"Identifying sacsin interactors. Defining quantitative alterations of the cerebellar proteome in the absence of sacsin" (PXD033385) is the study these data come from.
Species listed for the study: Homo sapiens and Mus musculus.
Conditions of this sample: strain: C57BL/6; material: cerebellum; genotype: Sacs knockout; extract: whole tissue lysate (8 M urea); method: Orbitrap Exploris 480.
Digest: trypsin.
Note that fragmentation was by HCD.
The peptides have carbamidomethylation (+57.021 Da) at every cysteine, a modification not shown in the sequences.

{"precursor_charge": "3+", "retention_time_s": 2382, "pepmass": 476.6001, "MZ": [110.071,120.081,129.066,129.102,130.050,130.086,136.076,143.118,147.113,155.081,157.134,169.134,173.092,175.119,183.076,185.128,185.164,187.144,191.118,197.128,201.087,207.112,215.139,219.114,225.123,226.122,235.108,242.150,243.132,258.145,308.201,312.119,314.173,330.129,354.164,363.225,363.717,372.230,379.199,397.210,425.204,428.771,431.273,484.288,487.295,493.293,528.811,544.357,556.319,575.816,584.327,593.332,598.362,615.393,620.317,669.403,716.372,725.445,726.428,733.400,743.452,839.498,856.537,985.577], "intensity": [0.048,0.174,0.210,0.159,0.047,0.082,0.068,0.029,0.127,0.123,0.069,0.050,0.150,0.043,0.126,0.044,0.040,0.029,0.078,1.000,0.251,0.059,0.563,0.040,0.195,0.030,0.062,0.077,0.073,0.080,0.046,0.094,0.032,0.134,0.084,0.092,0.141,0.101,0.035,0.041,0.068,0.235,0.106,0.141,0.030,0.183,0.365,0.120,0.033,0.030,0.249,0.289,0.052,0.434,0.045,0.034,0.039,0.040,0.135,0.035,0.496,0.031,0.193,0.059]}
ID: EIEAEIQALRQK (99%)
Modifications: none
Formula: C61H106N18O21
Monoisotopic mass: 1426.7780 Da
Error: +0.3 ppm
Matched intensity: 69%
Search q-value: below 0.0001
Annotated peaks: 129.102 [y1-H2O]; 130.086 [y1-NH3]; 147.113 [y1]; 157.134 [int(AL-CO)]; 173.092 [int(EA-CO)]; 183.076 [int(EA-H2O)]; 185.128 [int(AL)]; 201.087 [int(EA)]; 215.139 [a2]; 225.123 [b2-H2O]; 242.150 [int(IQ)]; 243.132 [b2]; 258.145 [y2-NH3]; 308.201 [y5++]; 312.119 [int(EAE-H2O)]; 314.173 [int(IEA)]; 330.129 [int(EAE)]; 354.164 [b3-H2O]; 363.717 [y6-NH3++]; 372.230 [y6++]; 425.204 [b4-H2O]; 428.771 [y7++]; 431.273 [y3]; 484.288 [y8-H2O++]; 493.293 [y8++]; 528.811 [y9++]; 544.357 [y4]; 584.327 [y10-H2O++]; 593.332 [y10++]; 598.362 [y5-NH3]; 615.393 [y5]; 726.428 [y6-NH3]; 743.452 [y6]; 856.537 [y7]; 985.577 [y8]